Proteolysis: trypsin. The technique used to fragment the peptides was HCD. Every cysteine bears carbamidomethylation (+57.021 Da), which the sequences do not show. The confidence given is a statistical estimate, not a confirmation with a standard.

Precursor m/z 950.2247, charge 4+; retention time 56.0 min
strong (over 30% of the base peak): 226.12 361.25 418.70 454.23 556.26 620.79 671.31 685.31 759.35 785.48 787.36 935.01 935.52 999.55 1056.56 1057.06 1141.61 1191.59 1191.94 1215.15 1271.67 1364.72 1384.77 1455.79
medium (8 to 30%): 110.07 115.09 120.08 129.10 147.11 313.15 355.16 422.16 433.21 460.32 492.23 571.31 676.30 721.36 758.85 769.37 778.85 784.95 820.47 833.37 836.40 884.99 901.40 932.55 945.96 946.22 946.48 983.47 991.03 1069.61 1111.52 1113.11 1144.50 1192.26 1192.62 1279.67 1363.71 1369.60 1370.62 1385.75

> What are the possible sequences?
PQSATVHDFQEEFGLDQTQALAISDHFPVEVTLK
Chance of being right: 99%

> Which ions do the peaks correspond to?
685.31 is b12^2+, 1057.06 is y19^2+ M+1, 226.12 is b2, 785.48 is y7, 1271.67 is y11, 1141.61 is y21^2+, 935.52 is y17^2+ M+1, 1056.56 is y19^2+, 620.79 is b11^2+, 556.26 is b10^2+, 787.36 is b14^2+, 1455.79 is y13, 418.70 is b8^2+, 935.01 is y17^2+, 1191.59 is y32^3+, 1215.15 is y22^2+, 1384.77 is y12, 759.35 is b13^2+ M+1, 361.25 is y3, 120.08 is Imm-F, 758.85 is b13^2+, 946.22 is p-NH3^4+ M+1, 1111.52 is b10, 1369.60 is b12, 901.40 is b16^2+, 460.32 is y4, 932.55 is y8, 983.47 is b9, 820.47 is y15^2+, 721.36 is b7, 945.96 is p-NH3^4+, 313.15 is b3, 1113.11 is y20^2+, 676.30 is b12-H2O^2+, 778.85 is b14-NH3^2+, 110.07 is Imm-H, 147.11 is y1, 1069.61 is y9, 836.40 is b8, 129.10 is y1-H2O, 433.21 is int FGLD, 784.95 is y14^2+, 492.23 is b9^2+, 1279.67 is y23^2+

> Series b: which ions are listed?
b2, b3, b7, b8, b9, b10, b11, b12, b13, b14 and b16.

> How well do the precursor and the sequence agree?
We calculate m/z 950.2219, so the error is +3.0 ppm.

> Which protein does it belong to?
Deoxyribonuclease-1-like 2 (DNASE1L2, Q92874), residues 263 to 296.

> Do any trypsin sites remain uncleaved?
It has none.